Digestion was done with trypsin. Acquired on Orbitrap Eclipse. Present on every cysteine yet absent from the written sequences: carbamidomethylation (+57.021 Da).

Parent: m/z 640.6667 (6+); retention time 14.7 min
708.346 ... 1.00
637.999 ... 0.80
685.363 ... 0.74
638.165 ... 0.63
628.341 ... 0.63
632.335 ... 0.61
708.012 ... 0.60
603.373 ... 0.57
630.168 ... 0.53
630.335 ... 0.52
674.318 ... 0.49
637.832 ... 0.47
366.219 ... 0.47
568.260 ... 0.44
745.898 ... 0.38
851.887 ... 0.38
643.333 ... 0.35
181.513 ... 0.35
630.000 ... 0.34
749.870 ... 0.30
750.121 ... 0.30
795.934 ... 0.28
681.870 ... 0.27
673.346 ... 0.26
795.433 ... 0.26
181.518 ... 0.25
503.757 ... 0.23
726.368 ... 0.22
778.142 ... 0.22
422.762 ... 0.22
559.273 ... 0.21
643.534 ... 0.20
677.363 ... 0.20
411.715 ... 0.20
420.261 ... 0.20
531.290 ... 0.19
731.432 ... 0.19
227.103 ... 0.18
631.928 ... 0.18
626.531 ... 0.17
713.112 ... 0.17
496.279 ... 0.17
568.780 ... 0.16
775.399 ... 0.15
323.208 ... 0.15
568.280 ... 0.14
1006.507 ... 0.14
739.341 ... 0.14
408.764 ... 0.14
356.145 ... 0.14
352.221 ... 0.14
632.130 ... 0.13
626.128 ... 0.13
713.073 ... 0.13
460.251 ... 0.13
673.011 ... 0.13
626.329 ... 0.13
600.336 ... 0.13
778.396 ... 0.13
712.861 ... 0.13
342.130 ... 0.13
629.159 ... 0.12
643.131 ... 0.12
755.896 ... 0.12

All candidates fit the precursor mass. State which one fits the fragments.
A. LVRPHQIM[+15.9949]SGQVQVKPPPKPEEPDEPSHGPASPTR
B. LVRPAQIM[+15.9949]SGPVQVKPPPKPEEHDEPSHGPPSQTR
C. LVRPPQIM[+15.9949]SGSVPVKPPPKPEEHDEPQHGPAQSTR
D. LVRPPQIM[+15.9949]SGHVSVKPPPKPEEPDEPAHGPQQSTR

A, LVRPHQIM[+15.9949]SGQVQVKPPPKPEEPDEPSHGPASPTR.

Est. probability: 99%
Peak labels: 227.103 = internal-PE | 323.208 = internal-KPP | 342.130 = internal-EPD | 356.145 = internal-PEE | 366.219 = b6^2+ | 411.715 = y8^2+ | 420.261 = internal-KPPP | 422.762 = b7^2+ | 460.251 = y4 | 496.279 = b8^2+ | 503.757 = y10^2+ | 531.290 = y5 | 559.273 = y11-H2O^2+ | 568.260 = y16^3+ | 568.280 = y11^2+ | 568.780 = y11^2+ M+1 | 603.373 = b5 | 628.341 = y6 | 630.000 = parent-CH4SO^6+ | 630.168 = parent-CH4SO^6+ M+1 | 630.335 = parent-CH4SO^6+ M+2 | 632.335 = b11^2+ | 637.832 = parent-NH3^6+ | 637.999 = parent-NH3^6+ M+1 | 638.165 = parent-NH3^6+ M+2 | 674.318 = y13^2+ | 681.870 = b12^2+ | 685.363 = y7 | 708.012 = y20^3+ | 708.346 = y20^3+ M+1 | 713.073 = b19^3+ | 731.432 = b6 | 745.898 = b13^2+ | 795.433 = b14^2+ | 795.934 = b14^2+ M+1 | 851.887 = y16^2+ | 1006.507 = y10